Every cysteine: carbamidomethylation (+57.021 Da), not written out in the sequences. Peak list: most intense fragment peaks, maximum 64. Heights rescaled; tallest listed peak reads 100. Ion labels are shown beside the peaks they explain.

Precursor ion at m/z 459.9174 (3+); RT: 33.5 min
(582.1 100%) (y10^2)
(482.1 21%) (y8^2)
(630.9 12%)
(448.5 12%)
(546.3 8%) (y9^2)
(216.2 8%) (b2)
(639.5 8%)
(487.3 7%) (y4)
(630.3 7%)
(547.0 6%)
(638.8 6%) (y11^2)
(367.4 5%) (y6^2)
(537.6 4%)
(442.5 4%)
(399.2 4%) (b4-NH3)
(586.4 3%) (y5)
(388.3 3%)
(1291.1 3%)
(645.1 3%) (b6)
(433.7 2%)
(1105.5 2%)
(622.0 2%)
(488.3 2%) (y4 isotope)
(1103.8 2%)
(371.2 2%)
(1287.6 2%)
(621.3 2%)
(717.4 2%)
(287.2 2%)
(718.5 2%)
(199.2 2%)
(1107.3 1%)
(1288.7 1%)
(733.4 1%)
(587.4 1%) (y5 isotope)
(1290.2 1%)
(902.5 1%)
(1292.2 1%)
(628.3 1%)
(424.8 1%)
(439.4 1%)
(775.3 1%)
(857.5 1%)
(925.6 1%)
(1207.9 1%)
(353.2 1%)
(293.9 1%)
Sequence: TNAENDFVVLKK (confident)
Chemical formula: C61H100N16O20
Calculated monoisotopic mass: 1376.7300 Da
Precursor mass error: +0.3 ppm
Bond coverage: 7 of 11
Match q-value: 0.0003
Protein match: Keratin, type II cytoskeletal 1b (Krt77, Q6IFZ6)
Position in protein: 265-276
Organism: Mus musculus
Residues whose order the peaks leave open: N5-D6, V9-K12

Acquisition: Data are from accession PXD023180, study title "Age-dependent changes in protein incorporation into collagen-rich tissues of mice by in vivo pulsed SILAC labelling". The biological source of the sample is Mus musculus. Experimental condition: treatment: pulsed SILAC heavy lysine diet. Digest: trypsin. Tandem mass spectra were obtained by CID. Expect fragment mass errors of up to 0.5 m/z.